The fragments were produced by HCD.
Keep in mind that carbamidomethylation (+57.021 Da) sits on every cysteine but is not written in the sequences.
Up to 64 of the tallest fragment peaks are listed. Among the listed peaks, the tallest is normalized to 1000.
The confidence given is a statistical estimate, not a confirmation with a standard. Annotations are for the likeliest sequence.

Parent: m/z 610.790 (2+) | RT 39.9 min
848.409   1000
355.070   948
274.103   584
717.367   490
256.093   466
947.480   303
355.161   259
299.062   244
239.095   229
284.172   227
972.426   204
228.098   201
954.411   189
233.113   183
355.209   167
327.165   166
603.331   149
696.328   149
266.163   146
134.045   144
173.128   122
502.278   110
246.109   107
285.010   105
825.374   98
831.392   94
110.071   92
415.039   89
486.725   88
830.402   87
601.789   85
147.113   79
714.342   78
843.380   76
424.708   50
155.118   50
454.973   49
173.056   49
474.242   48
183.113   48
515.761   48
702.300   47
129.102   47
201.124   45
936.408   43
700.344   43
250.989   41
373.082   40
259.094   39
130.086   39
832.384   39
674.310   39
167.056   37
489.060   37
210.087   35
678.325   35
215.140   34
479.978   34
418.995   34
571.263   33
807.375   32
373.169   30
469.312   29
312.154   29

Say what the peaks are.
110.071 Imm-H; 129.102 y1-H2O; 130.086 y1-NH3; 147.113 y1; 173.056 b2; 173.128 int. TV-CO; 183.113 int. TV-H2O; 201.124 int. TV; 246.109 a3; 256.093 b3-H2O; 266.163 y2-H2O; 274.103 b3; 284.172 y2; 355.161 b4-H2O; 355.209 y3; 373.169 b4; 424.708 y7^2; 474.242 y8^2; 502.278 y4; 515.761 y9-H2O^2; 601.789 p-H2O^2; 603.331 y5; 700.344 y6-NH3; 717.367 y6; 830.402 y7-H2O; 848.409 y7; 947.480 y8

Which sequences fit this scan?
DGTVMNTFAHK (prob. 0.99)

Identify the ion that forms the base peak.
Ion: y7. m/z: 848.409. Corresponds to the last 7 residues (MNTFAHK), charge 1+.

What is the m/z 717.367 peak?
Ion: y6. m/z: 717.367. Corresponds to the last 6 residues (NTFAHK), charge 1+.

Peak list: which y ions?
y1, y2, y3, y4, y5, y6, y7 and y8.

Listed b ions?
b2, b3 and b4.